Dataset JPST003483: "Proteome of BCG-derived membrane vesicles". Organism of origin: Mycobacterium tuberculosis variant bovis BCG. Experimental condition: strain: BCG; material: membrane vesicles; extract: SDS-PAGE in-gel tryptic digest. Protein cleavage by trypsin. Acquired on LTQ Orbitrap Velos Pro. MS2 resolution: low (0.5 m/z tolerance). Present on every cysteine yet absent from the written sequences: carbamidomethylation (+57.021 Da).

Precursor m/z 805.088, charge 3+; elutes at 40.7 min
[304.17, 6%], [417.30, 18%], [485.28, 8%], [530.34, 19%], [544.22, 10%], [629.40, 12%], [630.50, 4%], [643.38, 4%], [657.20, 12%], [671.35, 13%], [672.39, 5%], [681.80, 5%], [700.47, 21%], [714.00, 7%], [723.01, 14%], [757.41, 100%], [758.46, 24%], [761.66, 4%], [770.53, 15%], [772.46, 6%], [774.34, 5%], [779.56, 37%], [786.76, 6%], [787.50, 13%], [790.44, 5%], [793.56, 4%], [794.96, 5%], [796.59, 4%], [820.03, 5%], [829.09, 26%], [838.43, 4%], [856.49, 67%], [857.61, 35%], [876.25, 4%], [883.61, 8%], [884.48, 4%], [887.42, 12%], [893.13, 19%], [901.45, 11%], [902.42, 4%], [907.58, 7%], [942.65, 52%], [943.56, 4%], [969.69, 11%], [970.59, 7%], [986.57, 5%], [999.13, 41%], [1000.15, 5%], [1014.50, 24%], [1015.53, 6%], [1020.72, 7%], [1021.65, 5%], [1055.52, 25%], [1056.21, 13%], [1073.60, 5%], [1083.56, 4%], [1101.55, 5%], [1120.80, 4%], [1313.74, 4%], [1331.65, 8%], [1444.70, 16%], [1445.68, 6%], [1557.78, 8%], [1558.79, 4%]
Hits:
1) LDAGQGETELSN(deam)DLLVGAVLLER | 95%
Modifications: deamidation on N12 | Monoisotopic mass: 2412.2384 Da | From protein: Alpha-1,4-glucan:maltose-1-phosphate maltosyltransferase (glgE, P9WQ17) | Protein positions: 141-163 | Observed mass: 2412.242 Da | Order not shown by the fragments: L1-Q5, G6-E7, N12-D13, E22-R23
Peak assignments:
y7	757.41
y8	856.49
b19++	942.65
b20++	999.13
b15++	779.56
b16++	829.09
b21++	1055.52
y7 isotope	758.46
b10	1014.50
y6	700.47
y4	530.34
b18++	893.13
y3	417.30
b14	1444.70
b15-H2O++	770.53
b14++	723.01
b7	671.35
y5	629.40
y12++	657.20
y9	969.69
b9	901.45
b15	1557.78
b5	485.28
b13	1331.65
y9 isotope	970.59
b14-H2O++	714.00
b14 isotope	1445.68
b10 isotope	1015.53
y2	304.17
b8	772.46
b11	1101.55
b16-H2O++	820.03
b7 isotope	672.39
a7	643.38
b9 isotope	902.42
b11-H2O	1083.56
b15 isotope	1558.79
y5 isotope	630.50